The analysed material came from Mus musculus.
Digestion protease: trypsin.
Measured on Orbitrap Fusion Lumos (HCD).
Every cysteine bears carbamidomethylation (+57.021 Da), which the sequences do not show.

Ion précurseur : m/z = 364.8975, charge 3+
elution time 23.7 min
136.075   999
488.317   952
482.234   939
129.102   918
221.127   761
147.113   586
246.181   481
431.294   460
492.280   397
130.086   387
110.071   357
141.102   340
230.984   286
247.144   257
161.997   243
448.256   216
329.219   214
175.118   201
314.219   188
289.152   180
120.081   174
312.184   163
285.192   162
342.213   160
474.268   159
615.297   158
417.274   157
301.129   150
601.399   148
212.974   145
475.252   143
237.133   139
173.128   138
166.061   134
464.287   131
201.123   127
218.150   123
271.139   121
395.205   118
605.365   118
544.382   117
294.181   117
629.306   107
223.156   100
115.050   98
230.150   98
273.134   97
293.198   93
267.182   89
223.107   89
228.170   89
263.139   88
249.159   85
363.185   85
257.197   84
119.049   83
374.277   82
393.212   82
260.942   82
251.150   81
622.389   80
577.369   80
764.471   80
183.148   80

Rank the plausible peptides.
#1 KTVYIK[GG]VK: 0.99

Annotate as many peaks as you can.
  129.102 y1-H2O
  130.086 y1-NH3
  136.075 immonium Y
  147.113 y1
  228.170 y2-H2O
  230.150 b2
  246.181 y2
  294.181 b5-H2O^2
  329.219 b3
  464.287 a4
  474.268 b4-H2O
  475.252 b4-NH3
  488.317 y3
  492.280 b4
  577.369 a5
  601.399 y4
  605.365 b5
  764.471 y5

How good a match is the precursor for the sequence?
Error in ppm: +0.4 (calculated m/z 364.8974).